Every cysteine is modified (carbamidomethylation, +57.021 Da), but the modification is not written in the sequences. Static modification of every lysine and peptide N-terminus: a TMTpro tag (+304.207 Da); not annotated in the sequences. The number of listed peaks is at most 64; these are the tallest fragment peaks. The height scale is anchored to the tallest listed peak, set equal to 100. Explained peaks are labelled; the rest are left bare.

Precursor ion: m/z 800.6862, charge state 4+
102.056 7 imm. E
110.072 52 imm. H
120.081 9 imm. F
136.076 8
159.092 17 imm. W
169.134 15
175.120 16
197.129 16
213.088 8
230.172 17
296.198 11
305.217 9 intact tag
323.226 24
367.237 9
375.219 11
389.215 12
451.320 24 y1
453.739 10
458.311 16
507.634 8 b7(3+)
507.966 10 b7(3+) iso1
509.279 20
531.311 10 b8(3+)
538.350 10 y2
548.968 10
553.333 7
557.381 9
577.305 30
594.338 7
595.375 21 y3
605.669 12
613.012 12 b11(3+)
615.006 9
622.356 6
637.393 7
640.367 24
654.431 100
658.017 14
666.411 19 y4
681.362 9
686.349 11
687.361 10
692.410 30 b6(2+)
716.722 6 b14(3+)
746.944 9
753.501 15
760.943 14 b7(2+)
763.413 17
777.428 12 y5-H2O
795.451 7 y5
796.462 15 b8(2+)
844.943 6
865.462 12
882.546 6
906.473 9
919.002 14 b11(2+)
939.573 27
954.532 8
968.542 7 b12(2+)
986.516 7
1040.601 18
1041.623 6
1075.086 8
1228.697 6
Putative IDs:
#1 LKEEFQHAMGGVPDWAEAGSK	0.99
PTMs: only the fixed ones
Chemical formula: C125[13C]21H226N30[15N]6O41S
Precursor mass error: +6.4 ppm
Backbone bonds with an ion: 11 of 20
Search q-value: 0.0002
From protein: U3 small nucleolar RNA-associated protein 18 homolog (Utp18, Q5SSI6)
Measured neutral mass: 3198.716 Da

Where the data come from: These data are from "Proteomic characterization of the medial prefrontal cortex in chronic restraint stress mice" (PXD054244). The sample material stems from Mus musculus. The sample: material: medial prefrontal cortex. Proteins were digested with trypsin. The mass spectrometer was Orbitrap Fusion Lumos.